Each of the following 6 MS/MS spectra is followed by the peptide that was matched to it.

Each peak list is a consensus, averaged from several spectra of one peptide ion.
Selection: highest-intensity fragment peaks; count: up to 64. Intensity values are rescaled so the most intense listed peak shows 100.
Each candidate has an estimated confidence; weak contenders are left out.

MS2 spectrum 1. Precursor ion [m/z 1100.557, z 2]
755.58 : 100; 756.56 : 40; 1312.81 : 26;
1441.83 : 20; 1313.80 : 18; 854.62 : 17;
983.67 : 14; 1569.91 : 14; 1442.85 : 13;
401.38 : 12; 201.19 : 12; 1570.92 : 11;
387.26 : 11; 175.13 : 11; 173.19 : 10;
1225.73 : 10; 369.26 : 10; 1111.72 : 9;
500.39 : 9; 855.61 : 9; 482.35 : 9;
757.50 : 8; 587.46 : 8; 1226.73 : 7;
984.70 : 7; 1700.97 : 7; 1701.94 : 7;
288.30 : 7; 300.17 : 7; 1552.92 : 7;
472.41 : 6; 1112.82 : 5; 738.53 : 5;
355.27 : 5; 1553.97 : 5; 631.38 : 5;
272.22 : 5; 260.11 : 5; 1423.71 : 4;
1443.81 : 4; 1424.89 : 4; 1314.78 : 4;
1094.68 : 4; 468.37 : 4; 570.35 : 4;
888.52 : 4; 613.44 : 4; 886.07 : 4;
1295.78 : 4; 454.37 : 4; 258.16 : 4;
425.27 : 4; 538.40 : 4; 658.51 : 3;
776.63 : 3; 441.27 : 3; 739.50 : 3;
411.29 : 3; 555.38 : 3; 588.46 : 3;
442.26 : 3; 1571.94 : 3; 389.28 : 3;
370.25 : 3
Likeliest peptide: SLADLMQESNQEVPAWLLR
Confidence in the match: almost certain
Modifications: none | Formula: C96H154N26O31S | Matched intensity: 83% | Residues whose order the peaks leave open: S1-L2
Annotation:
| m/z | ion |
|---|---|
| 175.13 | y1+ |
| 288.30 | y2+ |
| 401.38 | y3+ |
| 587.46 | y4+ |
| 658.51 | y5+ |
| 755.58 | y6+ |
| 854.62 | y7+ |
| 983.67 | y8+ |
| 1111.72 | y9+ |
| 1225.73 | y10+ |
| 1312.81 | y11+ |
| 1441.83 | y12+ |
| 1569.91 | y13+ |
| 1700.97 | y14+ |
| 201.19 | b2+ |
| 272.22 | b3+ |
| 387.26 | b4+ |
| 500.39 | b5+ |
| 631.38 | b6+ |
| 888.52 | b8+ |
| 570.35 | y4-NH3+ |
| 738.53 | y6-NH3+ |
| 1094.68 | y9-NH3+ |
| 1295.78 | y11-NH3+ |
| 1552.92 | y13-NH3+ |
| 369.26 | b4-H2O+ |
| 482.35 | b5-H2O+ |
| 173.19 | a2+ |
| 472.41 | a5+ |
| 588.46 | y4+ 13C |
| 756.56 | y6+ 13C |
| 855.61 | y7+ 13C |
| 984.70 | y8+ 13C |
| 1112.82 | y9+ 13C |
| 1226.73 | y10+ 13C |
| 1313.80 | y11+ 13C |
| 1442.85 | y12+ 13C |
| 1553.97 | y13-NH3+ 13C |
| 1570.92 | y13+ 13C |
| 1701.94 | y14+ 13C |

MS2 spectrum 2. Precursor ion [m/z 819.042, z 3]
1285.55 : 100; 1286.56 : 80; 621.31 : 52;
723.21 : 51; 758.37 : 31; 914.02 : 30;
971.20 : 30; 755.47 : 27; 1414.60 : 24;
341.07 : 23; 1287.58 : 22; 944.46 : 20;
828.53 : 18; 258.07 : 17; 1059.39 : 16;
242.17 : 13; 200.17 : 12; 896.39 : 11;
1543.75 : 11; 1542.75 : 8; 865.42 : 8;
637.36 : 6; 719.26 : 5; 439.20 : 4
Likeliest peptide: SSNPENGNIQEPEDDAHAIYVR
Confidence in the match: highly likely
Modifications: none | Formula: C102H155N31O40 | Matched intensity: 79% | Residues whose order the peaks leave open: S1-N3, P4-E5, G7-N8, P12-E13, D15-A16, A18-R22
Annotation:
| m/z | ion |
|---|---|
| 621.31 | y5+ |
| 758.37 | y6+ |
| 944.46 | y8+ |
| 1059.39 | y9+ |
| 1285.55 | y11+ |
| 1414.60 | y12+ |
| 1542.75 | y13+ |
| 828.53 | y14++ |
| 914.02 | y16++ |
| 971.20 | y17++ |
| 723.21 | y19+++ |
| 258.07 | b5++ |
| 896.39 | b9-NH3+ |
| 1286.56 | y11+ 13C |

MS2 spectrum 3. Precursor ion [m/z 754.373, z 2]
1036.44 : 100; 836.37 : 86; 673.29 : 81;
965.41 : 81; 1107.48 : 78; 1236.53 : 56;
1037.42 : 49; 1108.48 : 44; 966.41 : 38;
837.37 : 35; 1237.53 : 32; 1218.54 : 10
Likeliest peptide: TGIEAAEYGAELQR
Confidence in the match: highly likely
Modifications: none | Formula: C64H102N18O24 | Matched intensity: 100% | Residues whose order the peaks leave open: T1-I3, G9-R14
Annotation:
| m/z | ion |
|---|---|
| 673.29 | y6+ |
| 836.37 | y7+ |
| 965.41 | y8+ |
| 1036.44 | y9+ |
| 1107.48 | y10+ |
| 1236.53 | y11+ |
| 1218.54 | y11-H2O+ |
| 837.37 | y7+ 13C |
| 966.41 | y8+ 13C |
| 1037.42 | y9+ 13C |
| 1108.48 | y10+ 13C |
| 1237.53 | y11+ 13C |

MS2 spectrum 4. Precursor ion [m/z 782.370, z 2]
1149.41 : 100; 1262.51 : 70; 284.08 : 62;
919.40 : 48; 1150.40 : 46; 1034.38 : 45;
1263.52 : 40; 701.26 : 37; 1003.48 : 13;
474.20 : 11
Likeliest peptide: TSILDDFAFYESR
Confidence in the match: highly likely
Modifications: none | Formula: C71H102N16O24 | Matched intensity: 95% | Residues whose order the peaks leave open: T1-I3, F7-A8, F9-R13
Annotation:
| m/z | ion |
|---|---|
| 701.26 | y5+ |
| 919.40 | y7+ |
| 1034.38 | y8+ |
| 1149.41 | y9+ |
| 1262.51 | y10+ |
| 284.08 | b3-H2O+ |
| 1150.40 | y9+ 13C |
| 1263.52 | y10+ 13C |

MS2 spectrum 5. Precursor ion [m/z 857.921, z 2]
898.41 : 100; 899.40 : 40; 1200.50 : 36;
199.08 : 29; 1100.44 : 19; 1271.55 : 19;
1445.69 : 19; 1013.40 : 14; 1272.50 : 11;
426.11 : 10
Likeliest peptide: TPASSATSNPAADQIQR
Confidence in the match: highly likely
Modifications: none | Formula: C69H115N23O28 | Matched intensity: 89% | Residues whose order the peaks leave open: T1-P2, T7-N9, P10-R17
Annotation:
| m/z | ion |
|---|---|
| 898.41 | y8+ |
| 1200.50 | y11+ |
| 1271.55 | y12+ |
| 1445.69 | y14+ |
| 199.08 | b2+ |
| 426.11 | b5-H2O+ |
| 899.40 | y8+ 13C |
| 1272.50 | y12+ 13C |

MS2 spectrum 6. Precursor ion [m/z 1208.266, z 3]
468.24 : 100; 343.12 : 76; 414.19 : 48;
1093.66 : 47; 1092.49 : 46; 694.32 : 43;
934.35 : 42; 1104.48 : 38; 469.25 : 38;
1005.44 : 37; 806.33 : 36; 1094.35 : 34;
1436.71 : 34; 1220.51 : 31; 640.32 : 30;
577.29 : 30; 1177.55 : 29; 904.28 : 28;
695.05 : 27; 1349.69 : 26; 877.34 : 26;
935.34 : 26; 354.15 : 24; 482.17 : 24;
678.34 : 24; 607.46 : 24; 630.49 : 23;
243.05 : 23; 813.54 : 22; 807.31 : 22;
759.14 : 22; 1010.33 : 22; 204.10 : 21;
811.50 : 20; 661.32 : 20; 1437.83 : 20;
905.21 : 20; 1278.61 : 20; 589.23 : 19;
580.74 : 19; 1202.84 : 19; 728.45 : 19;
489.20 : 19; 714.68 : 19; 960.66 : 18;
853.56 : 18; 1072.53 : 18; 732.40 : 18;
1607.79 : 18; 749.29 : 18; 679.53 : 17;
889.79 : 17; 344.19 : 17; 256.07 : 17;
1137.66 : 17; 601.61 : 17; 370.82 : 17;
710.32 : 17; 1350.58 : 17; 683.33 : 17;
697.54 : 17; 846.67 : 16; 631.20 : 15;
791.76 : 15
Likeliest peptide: RVPDPEPITTATASPQQQVGSQNQSAGAQTYAPAR
Confidence in the match: almost certain
Modifications: none | Formula: C152H244N48O55 | Matched intensity: 59% | Residues whose order the peaks leave open: R1-V2, P3-D4, P5-E6, P7-I8, T9-A11, P15-Q18, V19-N23, S25-A26, P33-R35
Annotation:
| m/z | ion |
|---|---|
| 343.12 | y3+ |
| 414.19 | y4+ |
| 577.29 | y5+ |
| 678.34 | y6+ |
| 806.33 | y7+ |
| 877.34 | y8+ |
| 934.35 | y9+ |
| 1092.49 | y11+ |
| 1220.51 | y12+ |
| 853.56 | y17++ |
| 1094.35 | y21++ |
| 1137.66 | y22++ |
| 256.07 | b2+ |
| 468.24 | b4+ |
| 694.32 | b6+ |
| 904.28 | b8+ |
| 1177.55 | b11+ |
| 589.23 | b11++ |
| 1278.61 | b12+ |
| 640.32 | b12++ |
| 1349.69 | b13+ |
| 1436.71 | b14+ |
| 661.32 | y6-NH3+ |
| 1005.44 | y10+ or b9+ |
| 1072.53 | b21-NH3++ or b21-H2O++ |
| 469.25 | b4+ 13C |
| 807.31 | y7+ 13C |
| 905.21 | b8+ 13C |
| 935.34 | y9+ 13C |
| 1350.58 | b13+ 13C |
| 1437.83 | b14+ 13C |

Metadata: Sample organism: Zea mays. Fragmentation = HCD. Fragment tolerance: 0.5 m/z.